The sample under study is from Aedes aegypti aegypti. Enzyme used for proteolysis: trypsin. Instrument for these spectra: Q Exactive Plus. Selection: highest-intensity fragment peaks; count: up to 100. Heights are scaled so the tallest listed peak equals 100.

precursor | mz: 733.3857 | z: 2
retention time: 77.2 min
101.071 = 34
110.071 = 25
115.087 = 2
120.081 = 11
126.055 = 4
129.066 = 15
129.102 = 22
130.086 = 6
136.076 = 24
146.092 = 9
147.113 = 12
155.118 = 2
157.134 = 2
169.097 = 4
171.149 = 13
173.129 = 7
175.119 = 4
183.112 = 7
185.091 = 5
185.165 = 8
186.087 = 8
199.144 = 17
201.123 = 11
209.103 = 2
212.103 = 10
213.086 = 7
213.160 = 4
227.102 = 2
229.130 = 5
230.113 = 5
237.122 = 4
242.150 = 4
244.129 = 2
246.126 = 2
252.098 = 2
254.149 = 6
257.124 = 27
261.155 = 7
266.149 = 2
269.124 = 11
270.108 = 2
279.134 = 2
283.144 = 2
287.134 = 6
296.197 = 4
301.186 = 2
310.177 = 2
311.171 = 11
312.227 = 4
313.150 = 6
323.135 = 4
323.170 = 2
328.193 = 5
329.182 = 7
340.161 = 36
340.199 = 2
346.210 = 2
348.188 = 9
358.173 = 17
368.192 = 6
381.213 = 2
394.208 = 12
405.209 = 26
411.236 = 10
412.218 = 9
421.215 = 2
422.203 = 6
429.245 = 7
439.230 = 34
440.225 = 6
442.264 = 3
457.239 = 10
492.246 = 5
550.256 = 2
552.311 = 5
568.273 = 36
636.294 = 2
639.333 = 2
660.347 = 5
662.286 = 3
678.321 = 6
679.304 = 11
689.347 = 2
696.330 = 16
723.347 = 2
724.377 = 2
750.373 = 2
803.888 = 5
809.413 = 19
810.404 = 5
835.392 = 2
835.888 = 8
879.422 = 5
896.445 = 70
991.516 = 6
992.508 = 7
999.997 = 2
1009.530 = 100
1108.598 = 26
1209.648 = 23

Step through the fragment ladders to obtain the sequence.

Converting the precursor at m/z 733.3857 (2+) to neutral mass gives 1464.757 Da.

The y series is read from the C-terminus and starts from water plus a proton (19.018):
y1 147.113: +128.095 = K
y2 261.155: +114.042 = N
y3 348.188: +87.033 = S
y4 405.209: +57.021 = G
y5 568.273: +163.064 = Y
y6 696.330: +128.057 = Q
y7 809.413: +113.083 = L/I
y8 896.445: +87.032 = S
y9 1009.530: +113.085 = L/I
y10 1108.598: +99.068 = V
y11 1209.648: +101.050 = T
Mass difference, last y ion to MH+: 256.12 = tentatively Q + Q

The b ladder begins at 1.007 (a proton) and is read from the N-terminus:
b? 129.066: +128.059 = a gap (could be Q, or A + G, in either order)
b? 257.124: +128.058 = Q
b? 358.173: +101.049 = T
b? 457.239: +99.066 = V

Putting the steps together: {128.059}QTVLSLQYGSNK. This is not a full sequence. I and L are not distinguished.

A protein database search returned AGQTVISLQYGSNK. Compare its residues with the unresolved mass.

AG weighs 128.059, for the gap of 128.059.
Its calculated mass is 1464.757 Da, and the precursor gives 1464.757.

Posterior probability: 0.99
Matched peaks:
mz,ion
101.071,a2
129.066,b2
129.102,y1-H2O
130.086,y1-NH3
136.076,Imm-Y
147.113,y1
173.129,internal TV-CO
183.112,internal TV-H2O
185.165,internal VI-CO
186.087,internal GQ
201.123,internal TV
212.103,internal QT-H2O
213.160,internal VI
229.130,a3
230.113,internal QT
242.150,internal LQ
244.129,y2-NH3
257.124,b3
261.155,y2
269.124,internal GQT-H2O
287.134,internal GQT
311.171,internal QTV-H2O
329.182,internal QTV
340.161,b4-H2O
348.188,y3
358.173,b4
405.209,y4
429.245,a5
439.230,b5-H2O
442.264,internal QTVI
457.239,b5
492.246,internal SLQY
550.256,y5-H2O
552.311,b6-H2O
568.273,y5
660.347,y12-H2O²⁺
678.321,y6-H2O
679.304,y6-NH3
689.347,y13-NH3²⁺
696.330,y6
724.377,precursor-H2O²⁺
809.413,y7
879.422,y8-NH3
896.445,y8
991.516,y9-H2O
992.508,y9-NH3
1009.530,y9
1108.598,y10
1209.648,y11